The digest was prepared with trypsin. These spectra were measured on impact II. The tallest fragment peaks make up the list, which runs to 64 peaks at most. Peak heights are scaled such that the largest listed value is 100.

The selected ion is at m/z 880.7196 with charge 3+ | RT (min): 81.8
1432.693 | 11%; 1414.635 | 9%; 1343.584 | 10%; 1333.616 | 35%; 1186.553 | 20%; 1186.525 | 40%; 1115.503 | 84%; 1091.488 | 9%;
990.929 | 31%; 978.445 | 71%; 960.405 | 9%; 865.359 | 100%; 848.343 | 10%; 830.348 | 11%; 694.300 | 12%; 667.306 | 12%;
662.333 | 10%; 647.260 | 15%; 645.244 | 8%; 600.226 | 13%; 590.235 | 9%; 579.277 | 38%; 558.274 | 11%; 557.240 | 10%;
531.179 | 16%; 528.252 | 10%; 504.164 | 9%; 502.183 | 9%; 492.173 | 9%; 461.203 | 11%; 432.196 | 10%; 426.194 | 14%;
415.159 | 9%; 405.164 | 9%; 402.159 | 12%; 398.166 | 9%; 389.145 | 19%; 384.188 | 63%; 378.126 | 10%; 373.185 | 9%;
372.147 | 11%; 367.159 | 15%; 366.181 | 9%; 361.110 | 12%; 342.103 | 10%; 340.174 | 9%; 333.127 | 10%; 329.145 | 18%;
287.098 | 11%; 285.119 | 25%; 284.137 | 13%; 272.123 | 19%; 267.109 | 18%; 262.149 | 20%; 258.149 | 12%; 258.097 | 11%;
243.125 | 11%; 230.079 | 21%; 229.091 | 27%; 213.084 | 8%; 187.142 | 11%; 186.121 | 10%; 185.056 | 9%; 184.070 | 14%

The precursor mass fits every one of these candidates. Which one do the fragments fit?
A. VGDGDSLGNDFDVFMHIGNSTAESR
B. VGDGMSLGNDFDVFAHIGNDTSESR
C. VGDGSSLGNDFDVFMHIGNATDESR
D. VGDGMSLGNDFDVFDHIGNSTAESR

B (VGDGMSLGNDFDVFAHIGNDTSESR). Matched b and y ion counts: 3 for A, 13 for B, 3 for C and 8 for D.

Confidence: 0.99
Fragment ions: 262.149 -> y2 | 579.277 -> y5 | 694.300 -> y6 | 865.359 -> y8 | 978.445 -> y9 | 1115.503 -> y10 | 1186.553 -> y11 | 1333.616 -> y12 | 667.306 -> y12++ | 1432.693 -> y13 | 990.929 -> y18++ | 272.123 -> b3 | 329.145 -> b4 | 373.185 -> y3-H2O | 461.203 -> y4-NH3 | 848.343 -> y8-NH3 | 287.098 -> int(GND) | 378.126 -> int(DFD) | 492.173 -> int(NDFD)